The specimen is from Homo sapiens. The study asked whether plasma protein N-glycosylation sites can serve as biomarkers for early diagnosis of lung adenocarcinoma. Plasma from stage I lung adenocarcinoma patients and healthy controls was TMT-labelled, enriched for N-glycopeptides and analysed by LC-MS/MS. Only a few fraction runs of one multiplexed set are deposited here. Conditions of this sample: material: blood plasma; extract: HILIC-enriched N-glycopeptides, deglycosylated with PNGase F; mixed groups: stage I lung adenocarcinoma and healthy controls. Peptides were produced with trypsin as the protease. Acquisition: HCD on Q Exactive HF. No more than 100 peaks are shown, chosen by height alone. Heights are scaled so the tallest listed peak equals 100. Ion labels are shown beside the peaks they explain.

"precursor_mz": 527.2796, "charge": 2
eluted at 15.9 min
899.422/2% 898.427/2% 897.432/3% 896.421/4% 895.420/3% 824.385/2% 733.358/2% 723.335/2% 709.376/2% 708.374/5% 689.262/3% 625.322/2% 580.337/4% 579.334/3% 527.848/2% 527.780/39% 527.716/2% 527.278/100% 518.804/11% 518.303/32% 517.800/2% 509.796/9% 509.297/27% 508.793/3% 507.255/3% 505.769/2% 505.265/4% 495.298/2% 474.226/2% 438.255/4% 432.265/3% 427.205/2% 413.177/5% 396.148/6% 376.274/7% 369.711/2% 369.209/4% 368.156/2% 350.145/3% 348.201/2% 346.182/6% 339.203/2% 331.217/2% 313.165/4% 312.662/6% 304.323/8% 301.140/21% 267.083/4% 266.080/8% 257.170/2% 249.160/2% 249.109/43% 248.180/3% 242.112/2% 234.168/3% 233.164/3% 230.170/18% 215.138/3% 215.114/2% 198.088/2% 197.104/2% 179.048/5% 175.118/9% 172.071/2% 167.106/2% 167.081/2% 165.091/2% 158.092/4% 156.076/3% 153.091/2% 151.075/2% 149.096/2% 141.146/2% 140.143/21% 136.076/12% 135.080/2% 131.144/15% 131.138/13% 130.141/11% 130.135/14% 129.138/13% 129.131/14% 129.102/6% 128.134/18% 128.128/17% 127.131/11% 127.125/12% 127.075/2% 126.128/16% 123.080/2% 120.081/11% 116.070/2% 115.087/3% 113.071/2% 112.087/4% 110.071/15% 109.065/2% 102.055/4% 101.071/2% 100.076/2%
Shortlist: no confident match
Precursor neutral mass: 1052.545 Da